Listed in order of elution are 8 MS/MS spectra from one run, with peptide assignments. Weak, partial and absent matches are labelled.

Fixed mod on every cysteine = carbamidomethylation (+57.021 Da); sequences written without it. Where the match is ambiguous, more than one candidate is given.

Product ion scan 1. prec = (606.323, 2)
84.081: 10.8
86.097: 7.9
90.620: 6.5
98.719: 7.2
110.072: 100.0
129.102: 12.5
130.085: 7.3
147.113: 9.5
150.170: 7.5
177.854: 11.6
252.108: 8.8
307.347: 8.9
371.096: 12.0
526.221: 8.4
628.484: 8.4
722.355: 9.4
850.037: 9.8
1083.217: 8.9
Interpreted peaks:
m/z 147.113: y1
m/z 252.108: b2
m/z 722.355: b7
m/z 129.102: y1-H2O
m/z 130.085: y1-NH3
m/z 84.081: imm K-NH3
m/z 86.097: imm L/I
m/z 110.072: imm H
Call: HNLSAAQLTEK, 80%

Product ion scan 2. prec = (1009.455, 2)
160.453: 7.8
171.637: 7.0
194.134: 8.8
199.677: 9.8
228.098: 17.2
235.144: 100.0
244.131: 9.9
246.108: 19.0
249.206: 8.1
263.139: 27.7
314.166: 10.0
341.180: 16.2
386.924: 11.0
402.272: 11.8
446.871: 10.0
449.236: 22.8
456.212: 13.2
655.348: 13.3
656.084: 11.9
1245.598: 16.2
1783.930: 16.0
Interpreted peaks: no assignments
Call: unidentified

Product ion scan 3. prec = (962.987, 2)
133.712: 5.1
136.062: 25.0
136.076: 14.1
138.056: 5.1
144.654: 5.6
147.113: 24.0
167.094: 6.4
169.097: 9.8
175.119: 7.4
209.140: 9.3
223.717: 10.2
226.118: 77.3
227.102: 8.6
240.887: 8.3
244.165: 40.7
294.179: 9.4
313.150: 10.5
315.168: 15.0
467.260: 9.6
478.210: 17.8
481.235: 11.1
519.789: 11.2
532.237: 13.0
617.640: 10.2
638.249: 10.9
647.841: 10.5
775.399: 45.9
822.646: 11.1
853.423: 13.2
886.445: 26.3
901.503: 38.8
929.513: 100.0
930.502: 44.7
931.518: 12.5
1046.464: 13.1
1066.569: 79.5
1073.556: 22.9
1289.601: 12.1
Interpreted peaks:
m/z 147.113: y1
m/z 244.165: y2
m/z 775.399: y7
m/z 1073.556: y10
m/z 886.445: y8-NH3
m/z 313.150: PQS internal
m/z 532.237: PEYAA internal
m/z 136.076: imm Y
Call: ELPAPQSEAVQPEYAAPK, 60%

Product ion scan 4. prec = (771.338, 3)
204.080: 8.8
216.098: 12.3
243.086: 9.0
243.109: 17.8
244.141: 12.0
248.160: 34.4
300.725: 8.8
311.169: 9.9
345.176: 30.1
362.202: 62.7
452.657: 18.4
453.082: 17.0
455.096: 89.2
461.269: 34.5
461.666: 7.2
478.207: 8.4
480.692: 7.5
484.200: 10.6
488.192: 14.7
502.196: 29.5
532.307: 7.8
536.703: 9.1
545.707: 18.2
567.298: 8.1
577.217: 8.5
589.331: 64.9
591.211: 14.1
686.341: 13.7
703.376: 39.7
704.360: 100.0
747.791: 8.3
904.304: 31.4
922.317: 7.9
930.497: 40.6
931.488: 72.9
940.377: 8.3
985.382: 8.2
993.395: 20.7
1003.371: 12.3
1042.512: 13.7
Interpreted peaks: no assignments
Call: unidentified

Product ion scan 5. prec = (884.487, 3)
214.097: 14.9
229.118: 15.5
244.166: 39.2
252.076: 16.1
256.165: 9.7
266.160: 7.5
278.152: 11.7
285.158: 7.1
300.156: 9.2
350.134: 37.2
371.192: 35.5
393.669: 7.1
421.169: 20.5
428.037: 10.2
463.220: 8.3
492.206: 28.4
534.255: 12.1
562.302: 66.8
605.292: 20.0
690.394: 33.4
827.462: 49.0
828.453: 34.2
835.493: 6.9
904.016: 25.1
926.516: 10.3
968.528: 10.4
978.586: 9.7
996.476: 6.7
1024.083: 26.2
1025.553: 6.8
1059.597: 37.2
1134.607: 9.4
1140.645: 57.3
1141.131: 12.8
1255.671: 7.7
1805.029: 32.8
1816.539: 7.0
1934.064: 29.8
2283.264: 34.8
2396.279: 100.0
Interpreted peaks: no assignments
Call: none found

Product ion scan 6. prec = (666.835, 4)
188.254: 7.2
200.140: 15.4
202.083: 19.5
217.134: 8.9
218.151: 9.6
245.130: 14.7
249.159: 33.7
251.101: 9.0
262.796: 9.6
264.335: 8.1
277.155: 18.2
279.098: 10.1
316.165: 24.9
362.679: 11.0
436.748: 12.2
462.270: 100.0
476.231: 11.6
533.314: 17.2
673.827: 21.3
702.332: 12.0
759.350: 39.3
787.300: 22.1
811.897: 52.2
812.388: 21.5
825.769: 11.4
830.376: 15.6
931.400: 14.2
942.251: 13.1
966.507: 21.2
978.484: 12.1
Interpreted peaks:
m/z 476.231: y4
m/z 702.332: y6
m/z 759.350: y7
m/z 830.376: y8
m/z 277.155: b2
m/z 811.897: b14^2
m/z 812.388: y8-H2O
m/z 249.159: a2
Call: YLSSLKEERMAAQDVLAGPEAEEK, 90%
Elemental formula: C114H186N30O41S
Calculated monoisotopic mass: 2663.3112 Da

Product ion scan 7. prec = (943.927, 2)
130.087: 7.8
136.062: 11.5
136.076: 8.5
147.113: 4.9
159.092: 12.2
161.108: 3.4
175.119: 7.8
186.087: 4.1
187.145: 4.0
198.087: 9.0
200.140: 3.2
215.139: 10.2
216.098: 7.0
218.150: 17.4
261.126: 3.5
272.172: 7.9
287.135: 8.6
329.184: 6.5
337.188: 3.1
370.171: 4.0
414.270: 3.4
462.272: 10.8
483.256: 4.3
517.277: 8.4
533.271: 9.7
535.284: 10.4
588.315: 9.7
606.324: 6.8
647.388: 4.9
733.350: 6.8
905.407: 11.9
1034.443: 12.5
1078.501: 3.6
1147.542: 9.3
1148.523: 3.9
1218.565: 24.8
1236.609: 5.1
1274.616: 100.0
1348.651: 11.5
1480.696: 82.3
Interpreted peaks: no assignments
Call: unassigned

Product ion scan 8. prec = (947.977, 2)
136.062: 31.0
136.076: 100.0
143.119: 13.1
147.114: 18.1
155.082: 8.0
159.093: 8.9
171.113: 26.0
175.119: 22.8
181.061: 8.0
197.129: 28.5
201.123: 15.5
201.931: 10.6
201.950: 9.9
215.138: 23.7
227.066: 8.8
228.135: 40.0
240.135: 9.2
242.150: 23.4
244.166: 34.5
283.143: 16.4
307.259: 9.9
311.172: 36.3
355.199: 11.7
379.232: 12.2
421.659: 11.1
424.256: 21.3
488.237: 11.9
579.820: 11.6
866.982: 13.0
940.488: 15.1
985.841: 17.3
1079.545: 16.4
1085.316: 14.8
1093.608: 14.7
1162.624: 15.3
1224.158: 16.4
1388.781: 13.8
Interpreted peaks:
m/z 147.114: y1
m/z 244.166: y2
m/z 488.237: y4
m/z 171.113: b2
m/z 228.135: b3
m/z 355.199: y3-H2O
m/z 424.256: b5-H2O
m/z 143.119: a2
m/z 136.076: imm Y
m/z 159.093: imm W
Call: LGGLTITSVESWYDEPK, 80%

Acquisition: Experimental condition: organism: Bacillus sp. The digestion used trypsin.